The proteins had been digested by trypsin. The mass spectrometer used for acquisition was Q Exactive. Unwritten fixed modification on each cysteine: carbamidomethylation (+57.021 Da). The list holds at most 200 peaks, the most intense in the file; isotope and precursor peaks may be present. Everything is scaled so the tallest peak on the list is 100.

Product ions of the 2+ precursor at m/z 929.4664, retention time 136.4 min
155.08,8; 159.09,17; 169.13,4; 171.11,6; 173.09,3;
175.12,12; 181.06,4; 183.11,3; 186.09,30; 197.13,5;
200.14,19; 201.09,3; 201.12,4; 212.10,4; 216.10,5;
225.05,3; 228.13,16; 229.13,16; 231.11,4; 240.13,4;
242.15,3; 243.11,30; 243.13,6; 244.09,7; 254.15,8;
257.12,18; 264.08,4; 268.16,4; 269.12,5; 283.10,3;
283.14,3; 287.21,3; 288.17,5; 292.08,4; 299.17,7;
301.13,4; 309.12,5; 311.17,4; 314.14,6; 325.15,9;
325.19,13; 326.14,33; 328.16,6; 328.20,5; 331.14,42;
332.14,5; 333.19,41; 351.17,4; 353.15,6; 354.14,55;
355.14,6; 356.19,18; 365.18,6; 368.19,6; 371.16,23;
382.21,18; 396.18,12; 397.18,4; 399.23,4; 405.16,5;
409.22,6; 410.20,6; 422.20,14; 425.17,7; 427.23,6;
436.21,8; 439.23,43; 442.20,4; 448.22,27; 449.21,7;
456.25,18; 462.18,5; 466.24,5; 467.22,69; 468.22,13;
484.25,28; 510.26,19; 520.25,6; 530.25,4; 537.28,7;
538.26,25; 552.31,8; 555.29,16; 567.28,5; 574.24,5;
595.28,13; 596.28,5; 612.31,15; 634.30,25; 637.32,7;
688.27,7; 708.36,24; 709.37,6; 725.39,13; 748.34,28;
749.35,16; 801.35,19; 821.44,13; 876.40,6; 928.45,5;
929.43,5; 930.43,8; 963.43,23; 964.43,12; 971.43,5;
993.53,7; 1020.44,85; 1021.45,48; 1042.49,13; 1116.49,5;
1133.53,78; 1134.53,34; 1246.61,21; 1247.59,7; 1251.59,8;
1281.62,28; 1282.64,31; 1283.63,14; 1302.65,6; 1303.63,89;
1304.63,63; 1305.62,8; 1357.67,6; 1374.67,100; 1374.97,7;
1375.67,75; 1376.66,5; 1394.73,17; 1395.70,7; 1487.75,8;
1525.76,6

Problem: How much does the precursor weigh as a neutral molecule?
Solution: Take the m/z, subtract 1.00728, multiply what remains by 2, and you get 1856.918 Da.

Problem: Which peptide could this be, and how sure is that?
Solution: GAGANIAGILGSQNWDWK
Confidence in the match: 99%
Not ruled out: none

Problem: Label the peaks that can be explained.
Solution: W immonium at 159.09, GI internal at 171.11, b3 at 186.09, NI-CO internal at 200.14, SQ internal at 216.10, NI internal at 228.13, a4 at 229.13, IAG internal at 242.15, QN internal at 243.11, b4 at 257.12, ANI internal at 299.17, NW internal at 301.13, AGAN internal at 314.14, y2 at 333.19, b5-H2O at 353.15, b5-NH3 at 354.14, b5-NH3 isotope at 355.14, GANI internal at 356.19, b5 at 371.16, y3 at 448.22, a6 at 456.25, b6-H2O at 466.24, b6-NH3 at 467.22, b6-NH3 isotope at 468.22, b6 at 484.25, b7-H2O at 537.28, b7-NH3 at 538.26, b7 at 555.29, b8-NH3 at 595.28, b8-NH3 isotope at 596.28, b8 at 612.31, y4 at 634.30, b9-NH3 at 708.36, b9 at 725.39, y5 at 748.34, b10-NH3 at 821.44, y6 at 876.40, y7 at 963.43, y7 isotope at 964.43, y8 at 1020.44, y8 isotope at 1021.45, y9-NH3 at 1116.49, y9 at 1133.53, y9 isotope at 1134.53, y10 at 1246.61, y11 at 1303.63, y11 isotope at 1304.63, y11 2nd isotope at 1305.62, y12-NH3 at 1357.67, y12 at 1374.67, y12 isotope at 1375.67, y12 2nd isotope at 1376.66, y13 at 1487.75

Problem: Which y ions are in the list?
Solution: y2, y3, y4, y5, y6, y7, y8, y9, y10, y11, y12 and y13.

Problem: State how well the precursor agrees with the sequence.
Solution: Calculation gives m/z 929.4657, hence an error of +0.7 ppm.

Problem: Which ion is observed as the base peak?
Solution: The ion y12 accounts for m/z 1374.67: the last 12 residues (AGILGSQNWDWK), charge 1+.

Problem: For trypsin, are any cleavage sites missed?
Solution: None were missed.